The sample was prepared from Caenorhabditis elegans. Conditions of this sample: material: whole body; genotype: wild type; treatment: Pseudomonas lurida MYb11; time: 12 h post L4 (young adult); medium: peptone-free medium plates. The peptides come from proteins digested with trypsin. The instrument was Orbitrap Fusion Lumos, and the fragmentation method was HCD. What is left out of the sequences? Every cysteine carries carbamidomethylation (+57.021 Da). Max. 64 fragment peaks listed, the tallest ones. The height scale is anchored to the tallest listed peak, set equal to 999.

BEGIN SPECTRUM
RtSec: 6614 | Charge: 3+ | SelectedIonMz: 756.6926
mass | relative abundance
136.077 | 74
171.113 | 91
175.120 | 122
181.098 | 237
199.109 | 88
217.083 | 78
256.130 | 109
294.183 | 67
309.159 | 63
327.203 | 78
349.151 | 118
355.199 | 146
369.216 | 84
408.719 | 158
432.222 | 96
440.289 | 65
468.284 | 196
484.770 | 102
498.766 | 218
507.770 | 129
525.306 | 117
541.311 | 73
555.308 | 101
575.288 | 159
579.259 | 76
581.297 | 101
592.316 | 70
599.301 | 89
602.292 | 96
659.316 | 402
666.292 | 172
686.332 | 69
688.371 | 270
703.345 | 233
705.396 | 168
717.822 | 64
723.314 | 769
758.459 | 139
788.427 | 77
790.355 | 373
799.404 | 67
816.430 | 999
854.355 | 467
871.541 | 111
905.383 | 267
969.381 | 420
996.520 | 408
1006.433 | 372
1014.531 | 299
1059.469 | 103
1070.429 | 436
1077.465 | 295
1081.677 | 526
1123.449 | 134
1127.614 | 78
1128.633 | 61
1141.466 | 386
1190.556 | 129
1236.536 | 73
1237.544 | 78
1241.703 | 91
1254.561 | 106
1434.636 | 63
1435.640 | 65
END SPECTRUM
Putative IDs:
#1 IPSAVGYQPTLATDMGSM[Oxidation]QER - 99%
PTMs: oxidation on M18 | Calculated monoisotopic mass: 2267.0562 Da | Explained intensity: 76% | Cleavages seen: 15 of 20 | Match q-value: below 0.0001 | Species: Caenorhabditis elegans | Neutral mass: 2267.056 Da | Order taken from the database: I1-A4, P9-T10, Q19-E20
Assigned peaks:
y1 +R 175.120
y3 +QE 432.222
y4 +M[Oxidation] 579.259
y5 +S 666.292
y6 +G 723.314
y7 +M 854.355
y8 +D 969.381
y9 +T 1070.429
y10 +A 1141.466
y11 +L 1254.561
b4 369.216
b5 +V 468.284
b6 +G 525.306
b7 +Y 688.371
b8 +Q 816.430
b10 +PT 1014.531
b11 +L 1127.614
y5-CH4SO 602.292
y6-CH4SO 659.316
y7-CH4SO 790.355
y8-CH4SO 905.383
y9-CH4SO 1006.433
y10-CH4SO 1077.465
y10-H2O 1123.449
y11-CH4SO 1190.556
y11-H2O 1236.536
y13-H2O 1434.636
y13-NH3 1435.640
y13-H2O++ 717.822
b8-NH3 799.404
b10-H2O 996.520
a5 440.289
int(AV) 171.113
int(PT-H2O) 181.098
int(PT) 199.109
int(TD) 217.083
int(PSA) 256.130
int(GYQ) 349.151
int(PSAV) 355.199
int(PSAVGY) 575.288
immonium Y 136.077
y11-H2O isotope 1237.544